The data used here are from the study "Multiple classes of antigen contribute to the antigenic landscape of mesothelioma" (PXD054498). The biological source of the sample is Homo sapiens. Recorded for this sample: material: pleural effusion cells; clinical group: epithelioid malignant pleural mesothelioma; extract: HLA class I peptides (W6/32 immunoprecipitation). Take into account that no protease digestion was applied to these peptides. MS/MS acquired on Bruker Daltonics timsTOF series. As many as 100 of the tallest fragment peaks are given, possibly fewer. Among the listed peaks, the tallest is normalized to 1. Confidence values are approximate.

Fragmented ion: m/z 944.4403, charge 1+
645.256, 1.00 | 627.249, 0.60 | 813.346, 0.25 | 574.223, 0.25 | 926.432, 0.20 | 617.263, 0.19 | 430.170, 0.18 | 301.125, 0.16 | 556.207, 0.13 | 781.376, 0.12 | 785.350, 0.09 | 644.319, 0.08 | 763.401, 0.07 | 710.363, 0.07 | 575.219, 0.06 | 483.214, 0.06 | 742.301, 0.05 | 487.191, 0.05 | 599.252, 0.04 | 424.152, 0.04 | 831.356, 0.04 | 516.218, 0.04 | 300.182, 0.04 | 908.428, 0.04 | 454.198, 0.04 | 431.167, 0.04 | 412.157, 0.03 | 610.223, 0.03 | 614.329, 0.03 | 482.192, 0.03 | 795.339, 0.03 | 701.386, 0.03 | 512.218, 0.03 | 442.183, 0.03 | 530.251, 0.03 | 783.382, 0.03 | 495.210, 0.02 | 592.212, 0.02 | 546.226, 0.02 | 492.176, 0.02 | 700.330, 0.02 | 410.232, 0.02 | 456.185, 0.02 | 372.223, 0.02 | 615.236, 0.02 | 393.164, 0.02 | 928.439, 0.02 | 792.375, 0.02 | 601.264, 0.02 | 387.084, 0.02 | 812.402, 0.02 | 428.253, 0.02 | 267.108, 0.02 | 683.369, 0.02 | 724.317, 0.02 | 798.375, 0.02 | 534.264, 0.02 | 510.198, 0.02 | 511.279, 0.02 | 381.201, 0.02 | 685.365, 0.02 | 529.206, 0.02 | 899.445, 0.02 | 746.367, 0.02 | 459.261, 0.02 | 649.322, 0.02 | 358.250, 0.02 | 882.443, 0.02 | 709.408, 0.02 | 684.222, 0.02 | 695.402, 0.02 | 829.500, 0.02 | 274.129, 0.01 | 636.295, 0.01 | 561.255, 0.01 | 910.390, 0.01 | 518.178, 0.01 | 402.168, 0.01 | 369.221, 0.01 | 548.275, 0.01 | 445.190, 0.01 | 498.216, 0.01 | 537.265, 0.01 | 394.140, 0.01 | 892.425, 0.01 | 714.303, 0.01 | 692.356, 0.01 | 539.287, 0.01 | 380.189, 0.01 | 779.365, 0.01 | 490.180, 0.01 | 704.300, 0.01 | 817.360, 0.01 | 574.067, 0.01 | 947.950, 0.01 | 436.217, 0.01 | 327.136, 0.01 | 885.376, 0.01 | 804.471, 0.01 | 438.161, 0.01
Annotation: HE internal = 267.108, y3 = 300.182, b2 = 301.125, a3 = 402.168, b3 = 430.170, b3 M+1 = 431.167, b4 = 487.191, a5 = 546.226, b5-H2O = 556.207, b5 = 574.223, b5 M+1 = 575.219, a6 = 617.263, b6-H2O = 627.249, y7 = 644.319, b6 = 645.256, b7-H2O = 724.317, b7 = 742.301, y8 = 781.376, a8 = 785.350, b8-H2O = 795.339, b8 = 813.346, precursor-H2O = 926.432
Potential peptides:
1) YHEGSAPAL - 0.99
PTMs: none
Calculated mass: 943.4399 Da
Precursor error: -7.3 ppm
Share of listed intensity explained: 68%
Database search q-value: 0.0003
Protein: Intermembrane lipid transfer protein VPS13C (VPS13C, Q709C8)
Residues the ladder does not order: none